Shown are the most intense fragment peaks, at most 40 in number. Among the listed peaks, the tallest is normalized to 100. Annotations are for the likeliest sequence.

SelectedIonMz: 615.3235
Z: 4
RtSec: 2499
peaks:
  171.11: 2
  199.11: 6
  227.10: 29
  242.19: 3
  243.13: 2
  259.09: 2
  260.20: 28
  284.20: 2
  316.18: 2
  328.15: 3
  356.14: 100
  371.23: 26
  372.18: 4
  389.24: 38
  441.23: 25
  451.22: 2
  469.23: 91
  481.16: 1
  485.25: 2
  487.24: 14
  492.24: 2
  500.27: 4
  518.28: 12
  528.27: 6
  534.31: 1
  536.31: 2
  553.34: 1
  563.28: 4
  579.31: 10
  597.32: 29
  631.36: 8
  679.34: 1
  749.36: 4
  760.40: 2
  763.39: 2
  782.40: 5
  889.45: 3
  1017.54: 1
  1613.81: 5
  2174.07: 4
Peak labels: 534.31 is y5, 631.36 is y6 +P, 316.18 is y6(2+), 760.40 is y7 +E, 889.45 is y8 +E, 763.39 is y20(3+), 782.40 is y21(3+) +G, 171.11 is b2 +LG, 284.20 is b3 +L, 371.23 is b10(3+)
Proposed peptide: LGLLFRPADKDEDVEEPGMAKK (0.90)
Chemical formula: C108H176N28O35S | Theoretical neutral mass: 2457.2574 Da | Precursor mass error: +3.1 ppm | Intensity explained: 11% | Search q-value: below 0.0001 | Protein's organism: Sordaria macrospora

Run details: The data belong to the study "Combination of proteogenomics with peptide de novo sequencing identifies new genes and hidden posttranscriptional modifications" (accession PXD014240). Source organism: Sordaria macrospora. Experimental condition: strain: R19027 (wild type); genotype: wild type; genome: PRJNA391581; material: mycelium; time: 7 days; medium: BMM liquid medium; method: trypsin digestion, pH 8. Peptides were produced with trypsin as the protease.